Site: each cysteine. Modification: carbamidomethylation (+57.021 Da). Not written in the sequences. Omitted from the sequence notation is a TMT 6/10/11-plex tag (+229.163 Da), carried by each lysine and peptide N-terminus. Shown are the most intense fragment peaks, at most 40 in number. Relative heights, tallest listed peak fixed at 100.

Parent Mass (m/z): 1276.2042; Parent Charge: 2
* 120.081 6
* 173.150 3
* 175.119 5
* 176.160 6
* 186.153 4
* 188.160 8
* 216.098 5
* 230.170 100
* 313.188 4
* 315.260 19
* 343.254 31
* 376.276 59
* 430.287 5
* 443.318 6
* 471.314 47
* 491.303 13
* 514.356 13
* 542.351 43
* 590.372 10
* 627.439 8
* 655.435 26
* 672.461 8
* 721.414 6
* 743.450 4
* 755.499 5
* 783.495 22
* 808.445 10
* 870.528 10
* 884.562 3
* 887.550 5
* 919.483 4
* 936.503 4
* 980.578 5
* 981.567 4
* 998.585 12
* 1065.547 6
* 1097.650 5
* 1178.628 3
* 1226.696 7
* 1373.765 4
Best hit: LQALQSQVEFLEQSMVDK - high
Molecular formula: C107[13C]8H189N25[15N]2O35S
Mass error: +6.6 ppm
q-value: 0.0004
Protein match: Unconventional myosin-XVIIIa (Myo18a, Q9JMH9)
Observed mass: 2550.394 Da
Order taken from the database: none
Peak assignments: 230.170 [whole tag], 376.276 [y1], 471.314 [b2], 542.351 [b3], 343.254 [b1], 655.435 [b4], 783.495 [b5], 315.260 [a1], 491.303 [y2], 514.356 [a3], 998.585 [b7], 590.372 [y3], 808.445 [y5], 870.528 [b6], 627.439 [a4], 1226.696 [b9], 443.318 [a2], 1065.547 [y7], 120.081 [F immonium], 721.414 [y4], 216.098 [internal QS], 755.499 [a5], 1097.650 [b8], 980.578 [b7-H2O], 936.503 [y6], 981.567 [b7-NH3], 919.483 [y6-NH3], 313.188 [internal QAL], 1373.765 [b10], 1178.628 [y8]

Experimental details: The sample was prepared from Mus musculus. Sample details: material: skeletal muscle. The digestion used trypsin. The experiment used Q Exactive HF as its mass spectrometer.